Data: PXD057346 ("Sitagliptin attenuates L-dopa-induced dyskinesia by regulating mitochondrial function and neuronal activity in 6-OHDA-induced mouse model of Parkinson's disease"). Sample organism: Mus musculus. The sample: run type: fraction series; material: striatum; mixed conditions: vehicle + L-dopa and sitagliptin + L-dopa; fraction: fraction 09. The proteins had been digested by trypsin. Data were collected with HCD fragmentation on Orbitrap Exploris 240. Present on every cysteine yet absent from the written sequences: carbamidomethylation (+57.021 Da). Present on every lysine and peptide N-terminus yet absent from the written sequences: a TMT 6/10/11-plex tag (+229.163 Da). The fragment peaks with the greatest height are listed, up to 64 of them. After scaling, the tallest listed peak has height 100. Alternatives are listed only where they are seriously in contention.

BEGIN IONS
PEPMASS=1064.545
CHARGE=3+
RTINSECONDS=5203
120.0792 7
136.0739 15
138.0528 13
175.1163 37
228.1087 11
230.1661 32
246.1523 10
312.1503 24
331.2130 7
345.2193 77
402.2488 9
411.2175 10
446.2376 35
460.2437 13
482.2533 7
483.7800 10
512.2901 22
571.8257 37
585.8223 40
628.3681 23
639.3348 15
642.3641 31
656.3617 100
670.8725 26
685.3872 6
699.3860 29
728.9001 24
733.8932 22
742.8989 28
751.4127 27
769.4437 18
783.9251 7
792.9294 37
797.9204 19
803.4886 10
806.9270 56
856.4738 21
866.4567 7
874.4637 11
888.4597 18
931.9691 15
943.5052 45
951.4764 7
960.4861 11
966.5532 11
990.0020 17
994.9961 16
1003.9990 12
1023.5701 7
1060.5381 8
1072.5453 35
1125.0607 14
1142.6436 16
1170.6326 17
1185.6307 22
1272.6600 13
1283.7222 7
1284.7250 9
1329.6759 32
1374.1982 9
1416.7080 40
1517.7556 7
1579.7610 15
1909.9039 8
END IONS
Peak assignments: y1+ (175.1163), y2+ (246.1523), y3+ (345.2193), y4+ (460.2437), y6+ (656.3617), y7+ (769.4437), y8+ (856.4738), y9+ (943.5052), y10+ (1072.5453), y11+ (1185.6307), y12+ (1272.6600), y13+ (1329.6759), y14+ (1416.7080), y15+ (1579.7610), b1+ (331.2130), b2+ (446.2376), b3+ (803.4886), b3++ (402.2488), b4+ (966.5532), b4++ (483.7800), b5+ (1023.5701), b5++ (512.2901), b6+ (1170.6326), b6++ (585.8223), b7+ (1283.7222), b7++ (642.3641), b8++ (670.8725), b9++ (699.3860), b10++ (742.8989), b11++ (806.9270), b12++ (888.4597), b13++ (931.9691), b14++ (960.4861), b15++ (1003.9990), b16++ (1060.5381), b17++ (1125.0607), y6-NH3+ (639.3348), b10-H2O++ (733.8932), b11-H2O++ (797.9204), b14-H2O++ (951.4764), b15-H2O++ (994.9961), a6+ (1142.6436), int PVD (312.1503), int PVDV (411.2175), int PVDVA (482.2533), imm F (120.0792), imm Y (136.0739), tag ion (230.1661), b7+ 13C (1284.7250)
Suggested sequence: TDKYGFLGGSQYSGSLESSIPVDVAR
Est. probability: 99%
Theoretical neutral mass: 3190.6552 Da; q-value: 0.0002; Precursor neutral mass: 3190.613 Da